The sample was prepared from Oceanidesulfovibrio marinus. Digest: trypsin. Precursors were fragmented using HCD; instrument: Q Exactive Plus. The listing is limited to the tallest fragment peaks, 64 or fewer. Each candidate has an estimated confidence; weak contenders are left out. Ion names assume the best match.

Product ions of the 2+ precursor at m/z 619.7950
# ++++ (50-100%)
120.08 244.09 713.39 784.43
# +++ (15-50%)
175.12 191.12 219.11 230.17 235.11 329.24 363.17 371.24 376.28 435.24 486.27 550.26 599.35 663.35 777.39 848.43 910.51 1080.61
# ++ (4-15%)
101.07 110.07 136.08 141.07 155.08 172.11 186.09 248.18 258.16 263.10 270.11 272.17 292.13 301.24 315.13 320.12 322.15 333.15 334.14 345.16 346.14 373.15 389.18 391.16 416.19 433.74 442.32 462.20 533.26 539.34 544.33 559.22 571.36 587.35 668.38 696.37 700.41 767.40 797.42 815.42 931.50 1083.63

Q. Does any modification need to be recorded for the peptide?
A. Yes, namely oxidation on M10.

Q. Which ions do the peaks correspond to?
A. 175.12 is y1 | 322.15 is y2 | 435.24 is y3 | 550.26 is y4 | 663.35 is y5 | 777.39 is y6 | 848.43 is y7 | 244.09 is b3 | 391.16 is b4 | 462.20 is b5 | 258.16 is y2-CH4SO | 371.24 is y3-CH4SO | 486.27 is y4-CH4SO | 599.35 is y5-CH4SO | 713.39 is y6-CH4SO | 784.43 is y7-CH4SO | 931.50 is y8-CH4SO | 373.15 is b4-H2O | 559.22 is b6-NH3 | 101.07 is a2 | 363.17 is a4 | 320.12 is int(GDF) | 333.15 is int(FAN) | 334.14 is int(DFA) | 120.08 is F immonium

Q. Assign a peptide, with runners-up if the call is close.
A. AGDFANLDLM(ox)R - very strong, 99%

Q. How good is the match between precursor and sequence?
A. The error is -0.5 ppm, given a calculated m/z of 619.7953.

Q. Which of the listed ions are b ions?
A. b3, b4 and b5.

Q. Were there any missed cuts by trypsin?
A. Missed sites: 0.